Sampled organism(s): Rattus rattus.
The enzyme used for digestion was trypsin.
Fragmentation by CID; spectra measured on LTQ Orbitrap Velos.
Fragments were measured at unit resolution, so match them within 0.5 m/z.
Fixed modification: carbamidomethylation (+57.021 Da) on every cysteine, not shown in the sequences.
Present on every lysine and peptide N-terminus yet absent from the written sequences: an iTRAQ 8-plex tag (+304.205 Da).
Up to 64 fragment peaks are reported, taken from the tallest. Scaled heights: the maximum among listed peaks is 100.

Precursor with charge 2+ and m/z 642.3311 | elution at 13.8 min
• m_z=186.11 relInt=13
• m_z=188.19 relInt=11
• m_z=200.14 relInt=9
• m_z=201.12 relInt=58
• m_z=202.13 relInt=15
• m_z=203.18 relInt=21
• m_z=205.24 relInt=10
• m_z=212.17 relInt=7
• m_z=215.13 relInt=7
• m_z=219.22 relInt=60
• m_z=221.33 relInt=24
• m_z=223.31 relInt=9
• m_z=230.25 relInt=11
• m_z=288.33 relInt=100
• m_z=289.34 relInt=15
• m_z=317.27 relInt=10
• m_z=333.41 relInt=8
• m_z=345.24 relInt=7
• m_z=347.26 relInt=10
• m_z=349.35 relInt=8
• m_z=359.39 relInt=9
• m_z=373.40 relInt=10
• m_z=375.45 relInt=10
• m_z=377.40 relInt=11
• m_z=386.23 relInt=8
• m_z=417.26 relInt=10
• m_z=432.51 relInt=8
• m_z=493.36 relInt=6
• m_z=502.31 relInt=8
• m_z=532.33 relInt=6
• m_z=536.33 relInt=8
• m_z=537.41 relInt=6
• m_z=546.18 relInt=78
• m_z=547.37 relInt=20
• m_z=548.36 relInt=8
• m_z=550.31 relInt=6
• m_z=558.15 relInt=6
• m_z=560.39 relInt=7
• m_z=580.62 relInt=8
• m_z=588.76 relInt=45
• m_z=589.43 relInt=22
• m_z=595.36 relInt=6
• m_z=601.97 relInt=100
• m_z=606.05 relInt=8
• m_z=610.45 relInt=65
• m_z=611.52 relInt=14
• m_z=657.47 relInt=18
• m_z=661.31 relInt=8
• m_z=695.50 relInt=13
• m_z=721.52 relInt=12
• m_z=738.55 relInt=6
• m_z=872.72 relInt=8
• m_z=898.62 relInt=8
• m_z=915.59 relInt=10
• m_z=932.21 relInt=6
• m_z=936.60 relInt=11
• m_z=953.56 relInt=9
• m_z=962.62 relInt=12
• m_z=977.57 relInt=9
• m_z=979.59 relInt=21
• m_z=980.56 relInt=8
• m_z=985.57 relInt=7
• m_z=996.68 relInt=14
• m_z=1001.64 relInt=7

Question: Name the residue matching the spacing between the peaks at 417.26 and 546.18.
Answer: Peak-to-peak difference 128.92; matches glutamate (E), residue mass 129.04.

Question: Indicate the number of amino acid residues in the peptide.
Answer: Peptide length = 8 residues.

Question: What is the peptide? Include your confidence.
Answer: SM(+15.99)AQEEIR, 0.95

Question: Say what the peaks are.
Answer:
288.33 y2
373.40 y6++
417.26 y3
546.18 y4
547.37 y4 isotope
610.45 b3
611.52 b3 isotope
657.47 y5-NH3
721.52 b4-NH3
738.55 b4
979.59 b6-NH3
980.56 b6-NH3 isotope
996.68 b6

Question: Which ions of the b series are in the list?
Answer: b3, b4 and b6.

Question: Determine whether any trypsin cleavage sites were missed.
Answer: It has none.

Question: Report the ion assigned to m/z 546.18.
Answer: m/z 546.18 is due to y4, that is, the last 4 residues (EEIR), charge 1+.